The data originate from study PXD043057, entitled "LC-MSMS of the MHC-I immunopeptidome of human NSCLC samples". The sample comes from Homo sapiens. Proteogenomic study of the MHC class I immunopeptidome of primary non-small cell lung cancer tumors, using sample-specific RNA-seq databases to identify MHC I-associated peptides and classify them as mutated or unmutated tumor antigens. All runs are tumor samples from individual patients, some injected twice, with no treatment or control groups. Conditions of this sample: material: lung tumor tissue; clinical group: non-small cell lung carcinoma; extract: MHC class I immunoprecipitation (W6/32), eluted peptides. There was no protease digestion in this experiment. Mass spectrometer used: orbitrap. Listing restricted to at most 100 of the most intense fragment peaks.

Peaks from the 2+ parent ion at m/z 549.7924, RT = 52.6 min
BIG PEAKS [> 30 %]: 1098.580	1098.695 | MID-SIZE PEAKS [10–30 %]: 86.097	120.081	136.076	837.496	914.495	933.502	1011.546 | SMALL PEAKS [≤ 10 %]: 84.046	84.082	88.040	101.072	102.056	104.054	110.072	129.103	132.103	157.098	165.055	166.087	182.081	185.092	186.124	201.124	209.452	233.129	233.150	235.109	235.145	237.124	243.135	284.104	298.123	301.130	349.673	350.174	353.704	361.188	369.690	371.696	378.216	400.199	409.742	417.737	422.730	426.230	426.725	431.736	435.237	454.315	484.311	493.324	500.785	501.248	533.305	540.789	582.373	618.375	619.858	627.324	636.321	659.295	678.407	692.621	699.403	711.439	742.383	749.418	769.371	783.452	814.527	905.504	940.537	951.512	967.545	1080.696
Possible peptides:
#1 SPMVRKYAF (firm)
PTMs: none | Formula: C51H79N13O12S | Monoisotopic mass: 1097.5692 Da | Precursor mass error: +1.0 ppm | Bonds covered: 6 of 8 | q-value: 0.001 | From protein: Trafficking protein particle complex subunit 8 (TRAPPC8, Q9Y2L5) | Organism: Homo sapiens | Residues the ladder does not order: V4-K6
What each peak is: 84.08 -> imm K-NH3, 104.05 -> imm M, 120.08 -> imm F, 136.08 -> imm Y, 157.10 -> a2, 166.09 -> y1, 185.09 -> b2, 237.12 -> y2, 298.12 -> b3-H2O, 422.73 -> b7-H2O++, 431.74 -> b7++, 540.79 -> prec-H2O++, 699.40 -> b6, 783.45 -> y6, 905.50 -> a8, 914.50 -> y7, 933.50 -> b8, 1011.55 -> y8, 1098.58 -> prec